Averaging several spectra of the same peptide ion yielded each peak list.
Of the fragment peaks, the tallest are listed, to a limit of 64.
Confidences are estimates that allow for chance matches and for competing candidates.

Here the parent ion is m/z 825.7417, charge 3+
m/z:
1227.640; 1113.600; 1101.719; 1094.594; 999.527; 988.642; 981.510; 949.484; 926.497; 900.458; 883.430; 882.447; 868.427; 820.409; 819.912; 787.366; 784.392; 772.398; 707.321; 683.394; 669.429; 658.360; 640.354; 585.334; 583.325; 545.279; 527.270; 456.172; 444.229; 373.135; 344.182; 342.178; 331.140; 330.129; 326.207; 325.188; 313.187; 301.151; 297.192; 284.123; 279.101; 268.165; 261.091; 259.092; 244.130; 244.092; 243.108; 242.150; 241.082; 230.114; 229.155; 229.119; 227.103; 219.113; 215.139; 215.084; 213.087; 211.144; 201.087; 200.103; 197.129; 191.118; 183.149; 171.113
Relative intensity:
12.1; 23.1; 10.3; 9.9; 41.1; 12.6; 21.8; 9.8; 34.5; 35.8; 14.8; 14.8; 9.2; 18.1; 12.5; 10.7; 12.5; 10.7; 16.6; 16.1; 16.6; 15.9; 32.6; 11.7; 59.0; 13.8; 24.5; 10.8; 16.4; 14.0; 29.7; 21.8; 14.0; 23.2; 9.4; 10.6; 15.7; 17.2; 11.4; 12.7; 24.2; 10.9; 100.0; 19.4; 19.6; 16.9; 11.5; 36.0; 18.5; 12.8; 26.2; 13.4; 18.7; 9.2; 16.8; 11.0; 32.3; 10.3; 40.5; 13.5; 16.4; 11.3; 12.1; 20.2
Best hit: LGAMATINQVIDQETAQLVAEEM
Certainty: good
Monoisotopic mass: 2474.2033 Da
Bond coverage: 10 of 22
Protein match: Translation initiation factor IF-2 (infB, P0A705)
Residues the ladder does not order: L1-G2, M4-A5, I11-D12, Q13-E21, E22-M23
What each peak is:
261.091  y2-H2O
999.527  b10
242.150  b3
900.458  b9
640.354  b7-H2O
527.270  b6-H2O
279.101  y2
330.129  internal AEE
342.178  internal NQV
981.510  b10-H2O
171.113  b2
301.151  internal TAQ
444.229  b5
658.360  b7
313.187  internal AQL
882.447  b9-H2O
883.430  b9-NH3
331.140  internal GAMA
373.135  internal DQE
545.279  b6
1227.640  b12
772.398  b8
1094.594  b11-H2O

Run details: organism=Escherichia coli. Dissociation method: HCD.